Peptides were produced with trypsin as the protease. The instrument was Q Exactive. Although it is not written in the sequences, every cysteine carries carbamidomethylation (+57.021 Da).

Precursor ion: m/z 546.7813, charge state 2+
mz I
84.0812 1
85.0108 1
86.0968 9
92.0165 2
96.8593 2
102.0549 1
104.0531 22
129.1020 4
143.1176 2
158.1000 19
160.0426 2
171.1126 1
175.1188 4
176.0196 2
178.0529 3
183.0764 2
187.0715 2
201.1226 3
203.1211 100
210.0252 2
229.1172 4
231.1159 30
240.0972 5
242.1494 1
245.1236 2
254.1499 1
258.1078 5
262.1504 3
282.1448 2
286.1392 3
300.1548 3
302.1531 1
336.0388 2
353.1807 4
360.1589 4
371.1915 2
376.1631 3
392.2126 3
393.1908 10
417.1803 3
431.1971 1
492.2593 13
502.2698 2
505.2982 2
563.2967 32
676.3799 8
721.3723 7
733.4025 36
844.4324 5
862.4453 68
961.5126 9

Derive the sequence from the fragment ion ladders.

The precursor sits at m/z 546.7813 with charge 2+, so the neutral mass is 1091.548 Da.

Reading from the C-terminal end, the y series starts at water plus a proton (19.018):
y1 175.1188: +156.1010 = R
y2 262.1504: +87.0316 = S
y3 393.1908: +131.0404 = M
y4 492.2593: +99.0685 = V
y5 563.2967: +71.0374 = A
y6 676.3799: +113.0832 = L/I
y7 733.4025: +57.0226 = G
y8 862.4453: +129.0428 = E
y9 961.5126: +99.0673 = V
The last y ion falls 131.04 short of MH+, which corresponds to M

b series | from N-terminus | start H+ (1.007):
b2 231.1159: +230.1086 = maybe E + T, or M + V; order not shown
b3 360.1589: +129.0430 = E
b4 417.1803: +57.0214 = G

The matched peptide is MVEGLAVMSR, calculated mass 1091.547 Da. The ladders do not distinguish L from I.

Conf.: 99%
Peak labels: 203.1211 (a2), 862.4453 (y8), 733.4025 (y7), 563.2967 (y5), 231.1159 (b2), 104.0531 (M immonium), 492.2593 (y4), 393.1908 (y3), 961.5126 (y9), 86.0968 (L/I immonium), 676.3799 (y6), 844.4324 (y8-H2O), 175.1188 (y1), 229.1172 (internal VE), 360.1589 (b3), 262.1504 (y2), 286.1392 (internal VEG), 417.1803 (b4), 300.1548 (internal EGL), 376.1631 (y3-NH3), 201.1226 (internal VE-CO), 245.1236 (y2-NH3), 282.1448 (internal EGL-H2O), 371.1915 (internal EGLA), 143.1176 (internal GL-CO), 187.0715 (internal EG), 102.0549 (E immonium), 302.1531 (internal AVM), 171.1126 (internal GL), 242.1494 (internal GLA)